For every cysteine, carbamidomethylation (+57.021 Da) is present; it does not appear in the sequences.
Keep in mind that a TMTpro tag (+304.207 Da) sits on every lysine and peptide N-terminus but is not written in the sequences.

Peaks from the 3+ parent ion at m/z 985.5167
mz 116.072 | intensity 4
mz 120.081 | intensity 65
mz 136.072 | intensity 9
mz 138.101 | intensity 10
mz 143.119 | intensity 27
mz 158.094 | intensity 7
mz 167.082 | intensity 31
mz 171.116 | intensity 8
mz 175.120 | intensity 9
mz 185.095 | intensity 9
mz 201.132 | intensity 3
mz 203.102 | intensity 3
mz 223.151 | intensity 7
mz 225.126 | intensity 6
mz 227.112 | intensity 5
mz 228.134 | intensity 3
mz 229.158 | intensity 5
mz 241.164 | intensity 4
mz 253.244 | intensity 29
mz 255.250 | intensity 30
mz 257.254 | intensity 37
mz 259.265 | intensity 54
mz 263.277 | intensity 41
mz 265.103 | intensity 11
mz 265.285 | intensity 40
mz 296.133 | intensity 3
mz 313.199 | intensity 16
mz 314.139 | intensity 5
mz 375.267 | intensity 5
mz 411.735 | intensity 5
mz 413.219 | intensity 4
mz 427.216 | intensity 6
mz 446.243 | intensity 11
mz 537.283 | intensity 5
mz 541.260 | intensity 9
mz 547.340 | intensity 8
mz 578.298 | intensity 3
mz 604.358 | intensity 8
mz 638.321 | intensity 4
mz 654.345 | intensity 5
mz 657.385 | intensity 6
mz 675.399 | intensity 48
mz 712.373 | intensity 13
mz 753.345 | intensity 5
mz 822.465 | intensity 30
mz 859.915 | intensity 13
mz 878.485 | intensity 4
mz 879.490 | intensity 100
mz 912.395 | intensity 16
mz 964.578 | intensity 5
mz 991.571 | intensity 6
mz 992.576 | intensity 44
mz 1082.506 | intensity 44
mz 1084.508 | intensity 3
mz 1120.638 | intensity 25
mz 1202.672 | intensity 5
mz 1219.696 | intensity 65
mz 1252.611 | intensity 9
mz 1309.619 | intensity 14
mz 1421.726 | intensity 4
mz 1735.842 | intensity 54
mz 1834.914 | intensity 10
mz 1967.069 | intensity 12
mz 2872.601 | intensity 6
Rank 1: ELGAFGLQVPSELGGLGLCNTQYAR
Probability correct: 99%
Other candidates: none found
Chemical formula: C124[13C]7H209N33[15N]2O40S
Precursor error: -0.3 ppm
From protein: Very long-chain specific acyl-CoA dehydrogenase, mitochondrial (Acadvl, G3GYA2)
Organism: Cricetulus griseus
Residues whose order the peaks leave open: E1-L2, P10-L13, G15-L16, G17-L18, C19-N20, Q22-A24
Fragment assignments: 879.490: b6, 120.081: imm(F), 1219.696: b9, 1735.842: y16, 675.399: b4, 992.576: b7, 1082.506: y9, 822.465: b5, 1120.638: b8, 912.395: y7, 1309.619: y12, 859.915: y16-NH3(2+), 446.243: int FGLQ, 1834.914: y17, 175.120: y1, 1252.611: y11, 541.260: int PSELGG, 547.340: b2, 604.358: b3, 158.094: y1-NH3, 427.216: int PSEL, 657.385: b4-H2O, 1202.672: b9-NH3, 964.578: a7, 537.283: y4, 638.321: y5, 228.134: int QV

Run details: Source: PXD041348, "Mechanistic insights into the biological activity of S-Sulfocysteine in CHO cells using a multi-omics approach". Taxonomy: Cricetulus griseus. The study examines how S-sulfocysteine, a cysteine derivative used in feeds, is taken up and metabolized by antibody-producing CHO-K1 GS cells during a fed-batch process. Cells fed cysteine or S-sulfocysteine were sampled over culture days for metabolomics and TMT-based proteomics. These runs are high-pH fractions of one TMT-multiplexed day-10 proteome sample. Recorded for this sample: run type: fraction series; strain: CHO-K1 GS; material: cells; extract: tryptic peptides, high pH reversed-phase fraction; fraction: fraction 3. Proteins were digested with trypsin. The data come from timsTOF Pro.